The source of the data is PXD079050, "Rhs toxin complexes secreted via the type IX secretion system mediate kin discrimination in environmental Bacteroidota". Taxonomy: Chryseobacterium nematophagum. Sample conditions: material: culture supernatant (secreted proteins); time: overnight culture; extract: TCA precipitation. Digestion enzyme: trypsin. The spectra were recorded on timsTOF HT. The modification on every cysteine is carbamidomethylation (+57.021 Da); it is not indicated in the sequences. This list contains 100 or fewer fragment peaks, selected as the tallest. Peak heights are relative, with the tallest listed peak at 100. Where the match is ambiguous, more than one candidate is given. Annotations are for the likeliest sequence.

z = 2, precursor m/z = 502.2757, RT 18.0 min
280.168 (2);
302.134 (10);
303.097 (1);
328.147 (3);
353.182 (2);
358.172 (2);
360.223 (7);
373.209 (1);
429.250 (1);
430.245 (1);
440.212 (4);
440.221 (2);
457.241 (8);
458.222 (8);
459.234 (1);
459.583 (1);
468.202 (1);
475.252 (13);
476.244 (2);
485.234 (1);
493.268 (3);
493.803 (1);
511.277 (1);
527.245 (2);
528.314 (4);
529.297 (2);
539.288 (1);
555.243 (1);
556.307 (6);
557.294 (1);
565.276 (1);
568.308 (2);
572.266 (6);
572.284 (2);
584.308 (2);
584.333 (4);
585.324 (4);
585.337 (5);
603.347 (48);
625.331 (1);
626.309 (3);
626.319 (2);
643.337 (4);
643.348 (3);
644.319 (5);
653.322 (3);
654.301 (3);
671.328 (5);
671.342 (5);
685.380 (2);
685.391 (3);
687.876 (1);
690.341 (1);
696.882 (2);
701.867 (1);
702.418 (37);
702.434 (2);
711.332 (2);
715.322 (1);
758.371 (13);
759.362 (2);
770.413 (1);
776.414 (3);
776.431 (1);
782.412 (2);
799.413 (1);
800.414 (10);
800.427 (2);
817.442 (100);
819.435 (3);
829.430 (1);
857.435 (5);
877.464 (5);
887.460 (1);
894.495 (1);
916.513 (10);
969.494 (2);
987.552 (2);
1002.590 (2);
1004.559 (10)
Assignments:
302.134 → b3
358.172 → int KDN
360.223 → y3
457.241 → y4-H2O
458.222 → y4-NH3
475.252 → y4
493.268 → p-H2O++
529.297 → b5
585.337 → y5-H2O
603.347 → y5
626.319 → b6-H2O
644.319 → b6
685.391 → y6-NH3
702.418 → y6
758.371 → b7
800.414 → y7-NH3
817.442 → y7
857.435 → b8
916.513 → y8
Candidate: SVDVKDNVK
Assignment confidence: high, 99%
Calculated monoisotopic mass: 1002.5346 Da | Bond coverage: 8 of 8 | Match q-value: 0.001 | Neutral mass: 1002.537 Da | Peptide ends: one end was not made by the enzyme | Residues the ladder does not order: none